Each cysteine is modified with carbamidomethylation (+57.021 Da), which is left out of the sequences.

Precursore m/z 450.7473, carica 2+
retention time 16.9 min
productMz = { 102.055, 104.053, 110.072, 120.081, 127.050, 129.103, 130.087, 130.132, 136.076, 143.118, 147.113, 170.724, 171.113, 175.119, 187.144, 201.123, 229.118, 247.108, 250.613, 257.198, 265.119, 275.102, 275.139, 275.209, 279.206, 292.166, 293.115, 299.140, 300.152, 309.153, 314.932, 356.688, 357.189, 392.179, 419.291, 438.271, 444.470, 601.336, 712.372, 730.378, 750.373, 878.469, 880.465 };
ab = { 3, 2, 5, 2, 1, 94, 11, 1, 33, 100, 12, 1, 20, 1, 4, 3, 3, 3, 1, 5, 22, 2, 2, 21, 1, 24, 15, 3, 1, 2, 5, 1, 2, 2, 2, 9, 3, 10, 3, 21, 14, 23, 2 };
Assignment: AVEYYKK
Match probability: 0.99
Mods: none; Molecular formula: C43H65N9O12; Calculated monoisotopic mass: 899.4753 Da; Mass error: +5.3 ppm
Ions assigned:
- 102.055: imm. E
- 129.103: y1-18
- 130.087: y1-17
- 136.076: imm. Y
- 143.118: a2
- 147.113: y1
- 171.113: b2
- 201.123: int VE-28
- 229.118: int VE
- 257.198: y2-18
- 265.119: int EY-28
- 275.102: int EY-18
- 275.209: y2
- 292.166: int YK
- 293.115: int EY
- 356.688: y5-18^2+
- 392.179: int VEY
- 438.271: y3
- 601.336: y4
- 712.372: y5-18
- 730.378: y5

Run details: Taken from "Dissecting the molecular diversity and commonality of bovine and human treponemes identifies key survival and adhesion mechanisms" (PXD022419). Experimental condition: material: cell pellet. Digestion: trypsin. Instrument for these spectra: Q Exactive.